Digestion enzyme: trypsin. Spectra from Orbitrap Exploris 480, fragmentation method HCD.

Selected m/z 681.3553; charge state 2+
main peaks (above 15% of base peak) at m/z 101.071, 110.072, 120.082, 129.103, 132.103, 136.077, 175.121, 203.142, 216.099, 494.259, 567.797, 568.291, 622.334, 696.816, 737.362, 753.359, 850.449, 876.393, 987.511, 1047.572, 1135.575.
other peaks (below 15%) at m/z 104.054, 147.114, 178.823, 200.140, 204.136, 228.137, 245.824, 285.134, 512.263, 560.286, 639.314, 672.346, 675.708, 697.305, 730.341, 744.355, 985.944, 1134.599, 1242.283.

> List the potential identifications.
GGIFHLDQGYVR, 99%

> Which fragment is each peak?
136.077 -> imm. Y, 494.259 -> y8^2, 850.449 -> y7, 737.362 -> y6, 110.072 -> imm. H, 987.511 -> y8, 120.082 -> imm. F, 175.121 -> y1, 567.797 -> y9^2, 622.334 -> y5, 101.071 -> imm. Q, 512.263 -> b5, 1134.599 -> y9, 200.140 -> a3, 228.137 -> b3, 672.346 -> prec-H2O^2

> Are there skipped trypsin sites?
No missed sites.

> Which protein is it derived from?
Molybdenum-pterin-binding protein (C3Y92_14650, A0A4P6HNP2, Solidesulfovibrio carbinolicus), residues 138 to 149.

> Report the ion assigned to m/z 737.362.
m/z 737.362 is labelled y6, which refers to the last 6 residues (DQGYVR), charge 1+.

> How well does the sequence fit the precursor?
Compared with the calculated m/z (681.3517), the error amounts to +5.3 ppm.